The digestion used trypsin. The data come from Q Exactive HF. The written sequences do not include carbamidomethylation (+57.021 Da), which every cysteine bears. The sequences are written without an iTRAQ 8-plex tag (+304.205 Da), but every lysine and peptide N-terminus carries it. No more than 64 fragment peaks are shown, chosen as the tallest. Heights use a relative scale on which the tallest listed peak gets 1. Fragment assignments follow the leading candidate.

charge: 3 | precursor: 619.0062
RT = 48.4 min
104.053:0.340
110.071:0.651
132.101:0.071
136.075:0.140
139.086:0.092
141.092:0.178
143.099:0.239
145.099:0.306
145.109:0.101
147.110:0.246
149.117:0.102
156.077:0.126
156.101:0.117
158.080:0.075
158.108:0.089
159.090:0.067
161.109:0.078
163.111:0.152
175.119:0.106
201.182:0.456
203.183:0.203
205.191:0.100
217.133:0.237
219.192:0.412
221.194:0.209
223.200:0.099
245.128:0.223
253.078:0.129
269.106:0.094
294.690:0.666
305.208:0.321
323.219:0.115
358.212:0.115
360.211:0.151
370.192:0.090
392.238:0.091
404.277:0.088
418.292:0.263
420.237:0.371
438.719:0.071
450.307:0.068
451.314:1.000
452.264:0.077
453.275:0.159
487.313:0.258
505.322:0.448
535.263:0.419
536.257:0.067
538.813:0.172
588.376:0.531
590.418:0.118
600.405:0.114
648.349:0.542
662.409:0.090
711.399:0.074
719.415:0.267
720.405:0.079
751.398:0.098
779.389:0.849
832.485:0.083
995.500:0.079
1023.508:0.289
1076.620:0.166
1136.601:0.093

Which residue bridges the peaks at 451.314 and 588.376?
For a gap of 137.062, the match is histidine (H), with residue mass 137.059.

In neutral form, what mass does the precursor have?
Result 1853.997 Da; calc: (m/z − 1.00728) × 3.

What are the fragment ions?
y1 = 451.31; y2 = 588.38; y2 2+ = 294.69; y3 = 719.42; y3 2+ = 360.21; y6 = 1076.62; y6 2+ = 538.81; b1 = 420.24; b2 = 535.26; b3 = 648.35; b4 = 779.39; b6 = 1023.51; b7 = 1136.60; a4 = 751.40; int(PF-CO) = 217.13; int(PF) = 245.13; int(MH) = 269.11; int(PFL) = 358.21; immonium M = 104.05; immonium H = 110.07

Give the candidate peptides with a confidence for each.
- N[Deamidated]DLMPFLMHK (99%)

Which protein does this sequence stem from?
Uncharacterized protein (C7M84_013623, A0A423SVJ0), residues 92 to 101.

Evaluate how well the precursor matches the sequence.
A theoretical m/z of 619.0071 puts the error at -1.4 ppm.

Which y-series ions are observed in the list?
y1, y2, y3 and y6.

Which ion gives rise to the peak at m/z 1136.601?
Assignment for m/z 1136.601: b7, i.e. the first 7 residues (NDLMPFL), charge 1+.